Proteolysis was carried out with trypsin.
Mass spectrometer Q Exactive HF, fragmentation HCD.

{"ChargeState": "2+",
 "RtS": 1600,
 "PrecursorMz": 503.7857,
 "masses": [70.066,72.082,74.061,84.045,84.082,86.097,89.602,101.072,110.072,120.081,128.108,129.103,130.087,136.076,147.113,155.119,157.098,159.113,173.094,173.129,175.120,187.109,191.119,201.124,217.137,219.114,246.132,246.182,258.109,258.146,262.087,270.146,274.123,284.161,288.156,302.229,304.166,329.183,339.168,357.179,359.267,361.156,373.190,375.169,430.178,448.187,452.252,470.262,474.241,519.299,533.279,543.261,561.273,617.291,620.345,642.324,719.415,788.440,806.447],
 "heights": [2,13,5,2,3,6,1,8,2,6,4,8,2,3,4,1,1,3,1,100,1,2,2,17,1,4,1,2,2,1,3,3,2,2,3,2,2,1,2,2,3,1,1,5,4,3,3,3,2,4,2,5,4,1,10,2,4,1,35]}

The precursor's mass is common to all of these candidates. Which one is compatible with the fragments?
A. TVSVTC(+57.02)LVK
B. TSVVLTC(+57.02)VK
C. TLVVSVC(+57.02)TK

Best fit: A
Tally of matched b and y ions: 9 for A, 5 for B and 1 for C.

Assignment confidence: 0.99
Assignments: 173.129 [a2]; 806.447 [y7]; 201.124 [b2]; 72.082 [imm. V]; 620.345 [y5]; 129.103 [y1-H2O]; 86.097 [imm. L/I]; 375.169 [internal TC(+57.02)L]; 74.061 [a1]; 147.113 [y1]; 519.299 [y4]; 719.415 [y6]; 262.087 [internal TC(+57.02)]; 159.113 [internal VS-CO]; 84.082 [imm. K-NH3]; 270.146 [b3-H2O]; 448.187 [internal SVTC(+57.02)]; 288.156 [b3]; 470.262 [b5-H2O]; 359.267 [y3]; 187.109 [internal VS]; 130.087 [y1-NH3]; 474.241 [internal VTC(+57.02)L]; 246.182 [y2]; 274.123 [internal C(+57.02)L]; 373.190 [internal C(+57.02)LV]; 788.440 [y7-H2O]; 361.156 [internal VTC(+57.02)]